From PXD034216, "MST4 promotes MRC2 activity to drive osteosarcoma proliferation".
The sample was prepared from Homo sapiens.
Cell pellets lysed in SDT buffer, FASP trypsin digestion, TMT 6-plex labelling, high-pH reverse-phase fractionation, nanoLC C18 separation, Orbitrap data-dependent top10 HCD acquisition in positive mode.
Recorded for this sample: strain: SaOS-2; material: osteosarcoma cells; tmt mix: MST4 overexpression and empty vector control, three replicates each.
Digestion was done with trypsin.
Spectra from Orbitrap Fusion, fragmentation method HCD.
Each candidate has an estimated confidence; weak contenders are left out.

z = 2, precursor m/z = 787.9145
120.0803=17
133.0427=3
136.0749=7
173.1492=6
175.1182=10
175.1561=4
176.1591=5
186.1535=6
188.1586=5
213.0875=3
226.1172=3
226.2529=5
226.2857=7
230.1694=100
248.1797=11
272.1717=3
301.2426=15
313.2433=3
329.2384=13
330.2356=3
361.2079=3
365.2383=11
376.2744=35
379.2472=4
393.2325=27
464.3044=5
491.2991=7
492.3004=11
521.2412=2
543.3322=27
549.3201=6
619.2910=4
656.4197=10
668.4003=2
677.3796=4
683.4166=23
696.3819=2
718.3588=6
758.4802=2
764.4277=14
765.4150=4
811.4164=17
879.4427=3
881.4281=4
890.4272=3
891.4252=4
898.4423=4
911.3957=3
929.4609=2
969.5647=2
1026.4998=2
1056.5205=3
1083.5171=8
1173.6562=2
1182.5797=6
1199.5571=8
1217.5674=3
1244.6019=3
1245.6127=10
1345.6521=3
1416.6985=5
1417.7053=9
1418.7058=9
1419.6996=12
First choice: [+229.1629]-YVGFDSWDK[+229.1629] [very strong]
Modified residues: a TMT 6/10/11-plex tag on the N-terminus and a TMT 6/10/11-plex tag on K9
Monoisotopic mass: 1573.8182 Da
Error: -2.4 ppm
Share of listed intensity explained: 52%
Bonds covered: 8 of 8
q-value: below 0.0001
Precursor neutral mass: 1573.814 Da
Order taken from the database: none
Labelled peaks:
y1	376.27
y2	491.30
y3	677.38
y4	764.43
y5	879.44
y6	1026.50
y7	1083.52
y8	1182.58
b1	393.23
b2	492.30
b3	549.32
b4	696.38
b5	811.42
b6	898.44
b8	1199.56
a1	365.24
a2	464.30
imm(F)	120.08
imm(Y)	136.07
intact tag	230.17